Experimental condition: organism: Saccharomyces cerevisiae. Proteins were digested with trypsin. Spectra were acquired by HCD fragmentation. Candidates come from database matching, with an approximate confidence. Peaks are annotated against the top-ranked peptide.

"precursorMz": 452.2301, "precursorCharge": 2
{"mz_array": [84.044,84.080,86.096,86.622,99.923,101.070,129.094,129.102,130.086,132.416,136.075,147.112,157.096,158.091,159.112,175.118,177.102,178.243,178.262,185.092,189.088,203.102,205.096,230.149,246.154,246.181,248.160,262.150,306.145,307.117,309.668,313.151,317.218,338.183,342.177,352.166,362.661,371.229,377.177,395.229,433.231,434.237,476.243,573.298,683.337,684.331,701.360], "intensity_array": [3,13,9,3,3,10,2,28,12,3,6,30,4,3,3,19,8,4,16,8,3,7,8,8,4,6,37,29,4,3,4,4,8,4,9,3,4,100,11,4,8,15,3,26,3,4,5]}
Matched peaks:
- 84.044: immonium Q-NH3
- 101.070: immonium Q
- 158.091: y1-NH3
- 175.118: y1
- 185.092: b2-H2O
- 203.102: b2
- 262.150: y2
- 313.151: b3-H2O
- 342.177: y6-H2O++
- 377.177: y3
- 476.243: y4
- 573.298: y5
- 684.331: y6-NH3
- 701.360: y6
First choice: TTQPVN[+0.9840]SR (prob. 0.99)
Chemical formula: C36H62N12O15 | Calculated monoisotopic mass: 902.4458 Da | Precursor error: -0.1 ppm | Matched intensity: 28% | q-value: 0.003 | Precursor neutral mass: 902.446 Da | Residues the ladder does not order: none